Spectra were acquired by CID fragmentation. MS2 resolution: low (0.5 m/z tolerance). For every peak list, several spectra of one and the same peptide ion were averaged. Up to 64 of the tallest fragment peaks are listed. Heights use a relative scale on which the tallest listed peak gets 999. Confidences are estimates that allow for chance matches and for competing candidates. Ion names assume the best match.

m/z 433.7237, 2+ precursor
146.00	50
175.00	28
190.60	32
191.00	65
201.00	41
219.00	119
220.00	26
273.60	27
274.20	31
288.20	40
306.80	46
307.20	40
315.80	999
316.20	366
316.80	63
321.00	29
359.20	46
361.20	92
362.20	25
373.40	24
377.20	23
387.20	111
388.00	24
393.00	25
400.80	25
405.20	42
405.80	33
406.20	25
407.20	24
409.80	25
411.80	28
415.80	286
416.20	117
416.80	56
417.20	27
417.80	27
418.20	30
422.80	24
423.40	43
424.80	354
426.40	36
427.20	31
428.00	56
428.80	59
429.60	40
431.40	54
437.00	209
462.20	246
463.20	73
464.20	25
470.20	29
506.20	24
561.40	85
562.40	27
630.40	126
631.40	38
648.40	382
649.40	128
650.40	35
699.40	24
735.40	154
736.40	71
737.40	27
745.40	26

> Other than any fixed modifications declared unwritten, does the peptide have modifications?
Negative.

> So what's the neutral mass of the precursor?
865.433 Da, where the mass equals 2 times (m/z − 1.00728).

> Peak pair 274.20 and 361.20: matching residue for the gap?
The residue matching the gap of 87.00 is serine (S), residue mass 87.03.

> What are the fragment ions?
- 315.80: y6-H2O^2
- 648.40: y6
- 424.80: prec-H2O^2
- 462.20: y4
- 735.40: y7
- 649.40: y6+i
- 630.40: y6-H2O
- 219.00: b2
- 387.20: b4-H2O
- 361.20: y3
- 561.40: y5
- 463.20: y4+i
- 736.40: y7+i
- 191.00: a2
- 405.20: b4
- 201.00: b2-H2O
- 274.20: y2
- 562.40: y5+i
- 362.20: y3+i
- 506.20: b5

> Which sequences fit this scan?
MSSVTSVR
Confidence: 0.99
Competing matches: none close